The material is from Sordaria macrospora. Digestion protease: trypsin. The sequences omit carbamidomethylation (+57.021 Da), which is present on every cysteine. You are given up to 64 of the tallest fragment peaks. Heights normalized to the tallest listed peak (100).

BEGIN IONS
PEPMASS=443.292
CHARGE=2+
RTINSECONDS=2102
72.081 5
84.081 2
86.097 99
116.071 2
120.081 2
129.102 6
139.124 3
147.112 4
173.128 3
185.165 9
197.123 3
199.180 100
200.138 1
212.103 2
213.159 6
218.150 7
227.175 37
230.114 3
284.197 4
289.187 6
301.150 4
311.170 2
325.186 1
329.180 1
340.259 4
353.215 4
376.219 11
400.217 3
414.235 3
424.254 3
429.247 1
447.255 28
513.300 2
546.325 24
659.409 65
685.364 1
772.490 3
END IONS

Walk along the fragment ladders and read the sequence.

The neutral mass of the precursor (m/z 443.292, 2+) is 884.569 Da.

y series | from C-terminus | start H2O + H+ (19.018):
y1 147.112: +128.094 = K
y2 218.150: +71.038 = A
y3 289.187: +71.037 = A
y4 376.219: +87.032 = S
y5 447.255: +71.036 = A
y6 546.325: +99.070 = V
y7 659.409: +113.084 = L/I
y8 772.490: +113.081 = L/I
Last y ion to whole peptide (MH+): 113.09 = L/I

Take a proton (1.007) as the start and read the b series from the N-terminus:
b2 227.175: +226.168 = tentatively L/I + L/I
b3 340.259: +113.084 = L/I

The sequence assigned to this spectrum is LILVASAAK, and its computed mass is 884.570 Da. The ladders do not distinguish L from I.

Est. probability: 99%
Fragment annotation: 72.081 is imm. V, 84.081 is imm. K-NH3, 86.097 is imm. L/I, 129.102 is y1-H2O+, 147.112 is y1+, 185.165 is int(LV-CO), 199.180 is a2+, 200.138 is y2-H2O+, 212.103 is int(ASA-H2O), 213.159 is int(LV), 218.150 is y2+, 227.175 is b2+, 230.114 is int(ASA), 284.197 is int(LVA), 289.187 is y3+, 301.150 is int(ASAA), 329.180 is int(VASA), 340.259 is b3+, 376.219 is y4+, 429.247 is y5-H2O+, 447.255 is y5+, 546.325 is y6+, 659.409 is y7+, 772.490 is y8+